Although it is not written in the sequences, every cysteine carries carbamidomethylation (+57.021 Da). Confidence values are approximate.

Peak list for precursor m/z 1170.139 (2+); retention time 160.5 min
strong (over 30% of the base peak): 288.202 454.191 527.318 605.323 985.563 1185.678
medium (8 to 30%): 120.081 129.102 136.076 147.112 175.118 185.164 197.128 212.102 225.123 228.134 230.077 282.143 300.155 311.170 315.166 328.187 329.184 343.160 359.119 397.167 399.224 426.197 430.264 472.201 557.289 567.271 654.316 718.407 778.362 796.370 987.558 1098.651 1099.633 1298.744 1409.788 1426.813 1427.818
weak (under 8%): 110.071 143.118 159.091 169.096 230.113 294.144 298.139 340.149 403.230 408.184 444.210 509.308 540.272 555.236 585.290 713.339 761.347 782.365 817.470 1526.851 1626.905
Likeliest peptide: EIDGGLQTVQLSLPAVITTDLR
Est. probability: 0.99
Other possibilities: nothing close
Chemical formula: C102H175N27O35
Monoisotopic mass: 2338.2744 Da
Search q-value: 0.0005
Observed mass: 2338.263 Da
Explained peaks:
985.563: y9
288.202: y2
454.191: b5-18
1185.678: y11
605.323: y5
718.407: y6
1427.818: y13 M+1
230.077: DGG internal
1426.813: y13
1298.744: y12
1098.651: y10
472.201: b5
175.118: y1
343.160: IDGG internal
567.271: b6-18
557.289: a6
796.370: b8-18
225.123: b2-18
1409.788: y13-17
397.167: b4-18
212.102: QT-18 internal
228.134: VQ internal
230.113: QT internal
713.339: b7
169.096: PA internal
817.470: y7
444.210: a5
403.230: y3
340.149: b3-18
585.290: b6

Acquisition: Peptides were produced with trypsin as the protease. Data were collected with HCD fragmentation on Q Exactive.